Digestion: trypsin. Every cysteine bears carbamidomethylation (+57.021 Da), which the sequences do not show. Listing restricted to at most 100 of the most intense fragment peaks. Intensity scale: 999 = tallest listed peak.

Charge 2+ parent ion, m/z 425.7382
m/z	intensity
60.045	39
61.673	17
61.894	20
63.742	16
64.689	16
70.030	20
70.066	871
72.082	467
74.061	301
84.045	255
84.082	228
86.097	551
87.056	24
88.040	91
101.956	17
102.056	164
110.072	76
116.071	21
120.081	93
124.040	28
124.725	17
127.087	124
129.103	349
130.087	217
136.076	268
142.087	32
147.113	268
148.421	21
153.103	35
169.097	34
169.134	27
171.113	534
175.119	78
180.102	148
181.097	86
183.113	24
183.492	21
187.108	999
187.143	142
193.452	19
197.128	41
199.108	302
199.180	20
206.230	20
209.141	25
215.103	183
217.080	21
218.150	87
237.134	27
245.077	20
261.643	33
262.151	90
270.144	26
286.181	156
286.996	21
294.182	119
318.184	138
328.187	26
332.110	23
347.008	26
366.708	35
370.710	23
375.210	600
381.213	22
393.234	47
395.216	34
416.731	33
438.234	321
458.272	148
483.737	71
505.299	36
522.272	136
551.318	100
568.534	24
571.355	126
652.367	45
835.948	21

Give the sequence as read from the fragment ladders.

The precursor is at m/z 425.7382, its charge is 2+, and its neutral mass is 849.462 Da.

y series, read from the C-terminus, starting from water plus a proton (19.018):
y1 147.113: +128.095 = K
y2 294.182: +147.069 = F
y3 381.213: +87.031 = S
y4 438.234: +57.021 = G
y5 551.318: +113.084 = L/I
y6 652.367: +101.049 = T
From the final y ion to the full peptide (MH+): 198.10 = a gap that could be P + T

These singly charged ions give only part of the sequence: {198.10}TLGSFK. Leu and Ile weigh the same, so both are written L.

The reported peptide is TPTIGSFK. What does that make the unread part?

TP weighs 198.100, for the gap of 198.10.
Calculated mass 849.460 Da; observed 849.462 Da.

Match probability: 99%
Ion assignments: 60.045 is S immonium | 70.066 is P immonium | 74.061 is a1 | 84.082 is K-17 immonium | 86.097 is L/I immonium | 120.081 is F immonium | 129.103 is y1-18 | 130.087 is y1-17 | 147.113 is y1 | 171.113 is a2 | 181.097 is b2-18 | 199.108 is b2 | 294.182 is y2 | 375.210 is y7^2 | 381.213 is y3 | 416.731 is p-18^2 | 438.234 is y4 | 551.318 is y5 | 652.367 is y6